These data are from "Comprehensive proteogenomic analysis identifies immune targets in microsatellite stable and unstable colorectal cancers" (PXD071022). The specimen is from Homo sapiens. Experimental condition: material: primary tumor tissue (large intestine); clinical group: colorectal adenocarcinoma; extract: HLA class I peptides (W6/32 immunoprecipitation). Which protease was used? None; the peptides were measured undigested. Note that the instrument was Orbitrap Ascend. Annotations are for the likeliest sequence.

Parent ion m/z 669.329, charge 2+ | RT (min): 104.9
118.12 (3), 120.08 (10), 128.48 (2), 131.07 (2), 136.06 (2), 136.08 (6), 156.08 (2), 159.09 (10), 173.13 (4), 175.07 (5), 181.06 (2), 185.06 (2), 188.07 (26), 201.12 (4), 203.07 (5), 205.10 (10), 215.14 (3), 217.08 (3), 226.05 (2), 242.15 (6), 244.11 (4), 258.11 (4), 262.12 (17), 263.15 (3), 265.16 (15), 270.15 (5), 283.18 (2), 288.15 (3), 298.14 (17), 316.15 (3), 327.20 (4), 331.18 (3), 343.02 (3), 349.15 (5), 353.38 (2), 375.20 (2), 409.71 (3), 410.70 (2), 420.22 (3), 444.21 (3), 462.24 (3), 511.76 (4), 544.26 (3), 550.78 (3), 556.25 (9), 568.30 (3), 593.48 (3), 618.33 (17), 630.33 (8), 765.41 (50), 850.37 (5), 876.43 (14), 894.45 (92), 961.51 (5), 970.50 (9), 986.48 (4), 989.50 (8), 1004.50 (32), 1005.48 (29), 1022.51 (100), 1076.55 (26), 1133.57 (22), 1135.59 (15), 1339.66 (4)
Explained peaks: 205.10 y1 +W; 262.12 y2 +G; 349.15 y3 +S; 462.24 y4 +L; 618.33 y5 +R; 765.41 y6 +F; 894.45 y7 +E; 1022.51 y8 +Q; 511.76 y8²⁺; 1135.59 y9 +I; 568.30 y9²⁺; 203.07 b2 +DS; 316.15 b3 +I; 444.21 b4 +Q; 876.43 b7 +EFR; 989.50 b8 +L; 1076.55 b9 +S; 1133.57 b10 +G; 244.11 y2-H2O; 1004.50 y8-H2O; 1005.48 y8-NH3; 185.06 b2-H2O; 298.14 b3-H2O; 175.07 a2; 288.15 a3; 961.51 a8; 173.13 internal SI-CO; 201.12 internal SI; 242.15 internal IQ; 258.11 internal QE; 120.08 Imm-F; 159.09 Imm-W
Proposed peptide: DSIQEFRLSGW
Assignment confidence: 0.99
Modifications: none; Formula: C60H88N16O19; Theoretical neutral mass: 1336.6412 Da; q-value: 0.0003; Protein match: Patatin-like phospholipase domain-containing protein 6 (PNPLA6, Q8IY17); Residues whose order the peaks leave open: D1-S2